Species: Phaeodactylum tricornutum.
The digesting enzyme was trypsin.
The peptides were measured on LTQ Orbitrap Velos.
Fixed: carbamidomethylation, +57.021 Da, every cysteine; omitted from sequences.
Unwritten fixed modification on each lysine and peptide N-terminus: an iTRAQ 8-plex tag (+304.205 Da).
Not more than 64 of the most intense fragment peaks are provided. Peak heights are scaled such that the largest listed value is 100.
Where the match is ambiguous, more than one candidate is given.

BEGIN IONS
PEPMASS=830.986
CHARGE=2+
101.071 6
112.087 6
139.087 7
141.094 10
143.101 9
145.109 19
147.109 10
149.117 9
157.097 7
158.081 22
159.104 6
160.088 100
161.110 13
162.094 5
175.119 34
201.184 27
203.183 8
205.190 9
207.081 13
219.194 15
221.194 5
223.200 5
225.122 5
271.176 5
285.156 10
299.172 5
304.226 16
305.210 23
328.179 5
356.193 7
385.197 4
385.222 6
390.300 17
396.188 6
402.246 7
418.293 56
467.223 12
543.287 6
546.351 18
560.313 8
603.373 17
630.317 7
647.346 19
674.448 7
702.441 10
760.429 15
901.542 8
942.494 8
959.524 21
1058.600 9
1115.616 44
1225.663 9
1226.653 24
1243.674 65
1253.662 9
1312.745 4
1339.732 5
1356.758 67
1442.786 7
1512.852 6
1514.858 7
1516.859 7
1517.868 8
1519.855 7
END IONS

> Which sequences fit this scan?
IQGVQALSGTGGLR (prob. 0.99)

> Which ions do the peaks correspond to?
1356.758 b12-NH3 | 1243.674 y13 | 418.293 b1 | 1115.616 y12 | 175.119 y1 | 1226.653 y13-NH3 | 305.210 intact tag | 959.524 y10 | 647.346 y7 | 546.351 b2 | 603.373 b3 | 390.300 a1 | 760.429 y8 | 702.441 b4 | 285.156 internal QGV | 1225.663 y13-H2O | 1058.600 y11 | 942.494 y10-NH3 | 560.313 y6 | 901.542 b6 | 402.246 y4 | 356.193 internal GVQA | 157.097 internal GV | 630.317 y7-NH3 | 674.448 a4 | 385.222 y4-NH3 | 101.071 imm Q | 543.287 y6-NH3 | 112.087 imm R-NH3 | 299.172 internal VQA | 271.176 y2-NH3